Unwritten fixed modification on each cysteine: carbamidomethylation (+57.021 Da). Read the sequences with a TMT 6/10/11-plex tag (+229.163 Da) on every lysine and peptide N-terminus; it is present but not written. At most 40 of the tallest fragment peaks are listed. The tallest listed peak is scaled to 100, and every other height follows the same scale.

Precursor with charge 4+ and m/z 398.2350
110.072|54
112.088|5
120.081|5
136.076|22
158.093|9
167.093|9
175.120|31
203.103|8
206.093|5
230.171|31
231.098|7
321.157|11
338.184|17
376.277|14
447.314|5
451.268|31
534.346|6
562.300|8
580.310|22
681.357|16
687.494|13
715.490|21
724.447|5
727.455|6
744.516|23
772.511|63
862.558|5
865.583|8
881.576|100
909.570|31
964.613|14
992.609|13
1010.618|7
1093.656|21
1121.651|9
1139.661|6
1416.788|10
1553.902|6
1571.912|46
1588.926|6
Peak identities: Imm-H at 110.07; Imm-R-NH3 at 112.09; Imm-Y at 136.08; y1-NH3 at 158.09; y1 at 175.12; TE-CO internal at 203.10; tag ion at 230.17; TE internal at 231.10; y2-NH3 at 321.16; y2 at 338.18; y3 at 451.27; y4-H2O at 562.30; y4 at 580.31; y5 at 681.36; a2 at 687.49; b2 at 715.49; a3 at 744.52; b3 at 772.51; a4 at 881.58; b4 at 909.57; b5-H2O at 992.61; b5 at 1010.62; b6-H2O at 1121.65; b6 at 1139.66
Peptide matches:
* QKGHTELYR - very high, 98%
Calculated mass: 1588.9091 Da | Precursor error: +1.1 ppm | Intensity explained: 76% | Protein match: Nitrogen regulatory protein PII (glnK, Q0KEV0) | Taxon: Cupriavidus necator | Measured neutral mass: 1588.911 Da

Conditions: Organism: Cupriavidus necator H16. The proteins underwent trypsin digestion. Data acquired on Q Exactive. The software merged each recognised isotope cluster into one peak at charge 1.